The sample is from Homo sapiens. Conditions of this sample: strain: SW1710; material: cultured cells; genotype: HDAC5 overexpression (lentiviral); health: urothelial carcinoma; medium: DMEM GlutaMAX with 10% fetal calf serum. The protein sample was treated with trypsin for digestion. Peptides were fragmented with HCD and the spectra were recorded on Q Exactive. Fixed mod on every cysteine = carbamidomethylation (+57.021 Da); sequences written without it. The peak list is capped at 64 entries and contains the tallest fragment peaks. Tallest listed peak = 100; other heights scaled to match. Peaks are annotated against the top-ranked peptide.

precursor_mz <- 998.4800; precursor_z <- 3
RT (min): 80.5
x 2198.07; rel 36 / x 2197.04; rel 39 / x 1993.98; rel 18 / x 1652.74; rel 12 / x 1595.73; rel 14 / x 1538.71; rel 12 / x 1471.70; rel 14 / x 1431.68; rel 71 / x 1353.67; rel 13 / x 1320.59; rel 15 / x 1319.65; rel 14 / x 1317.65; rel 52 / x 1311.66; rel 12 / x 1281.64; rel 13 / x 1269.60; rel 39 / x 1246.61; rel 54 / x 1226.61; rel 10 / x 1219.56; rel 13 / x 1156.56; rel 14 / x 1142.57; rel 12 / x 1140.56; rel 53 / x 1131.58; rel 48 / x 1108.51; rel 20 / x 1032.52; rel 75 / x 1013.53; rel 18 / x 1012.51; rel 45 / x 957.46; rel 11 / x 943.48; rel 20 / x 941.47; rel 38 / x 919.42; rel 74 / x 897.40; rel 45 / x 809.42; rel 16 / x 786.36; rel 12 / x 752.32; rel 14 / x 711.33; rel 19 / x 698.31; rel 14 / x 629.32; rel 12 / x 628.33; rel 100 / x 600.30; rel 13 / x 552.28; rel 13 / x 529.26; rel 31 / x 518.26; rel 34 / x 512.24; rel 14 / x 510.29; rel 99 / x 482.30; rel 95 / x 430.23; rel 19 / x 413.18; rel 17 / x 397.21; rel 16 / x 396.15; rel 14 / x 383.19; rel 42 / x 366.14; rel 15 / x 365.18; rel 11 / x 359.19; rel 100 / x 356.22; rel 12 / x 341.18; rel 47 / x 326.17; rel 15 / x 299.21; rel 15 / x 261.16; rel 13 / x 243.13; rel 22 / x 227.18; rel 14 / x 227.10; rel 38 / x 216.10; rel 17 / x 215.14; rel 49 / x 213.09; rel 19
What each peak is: {"y3": 359.19, "y4": 430.23, "y6": 628.33, "y9": 941.47, "y10": 1012.51, "y12": 1140.56, "y13": 1269.60, "y18^2": 943.48, "b3": 413.18, "b6": 698.31, "b8": 897.40, "b10": 1108.51, "b12": 1320.59, "y3-H2O": 341.18, "PELG internal": 397.21, "PELGD internal": 512.24, "PNPDK internal": 552.28}
Assignment: WPELGDAQPNPDKYLEGAAGQQPTAPDK 90%
Mods: none; Chemical formula: C132H197N35O45; Precursor mass error: -0.7 ppm; Source protein: Sodium-dependent phosphate transport protein 2B (SLC34A2, O95436); Protein's organism: Homo sapiens; Observed mass: 2992.418 Da; Residues the ladder does not order: W1-E3, L4-D6, A7-Q8, P9-N10, P11-D12, K13-L15, G17-A18, G20-Q22, P23-T24, P26-K28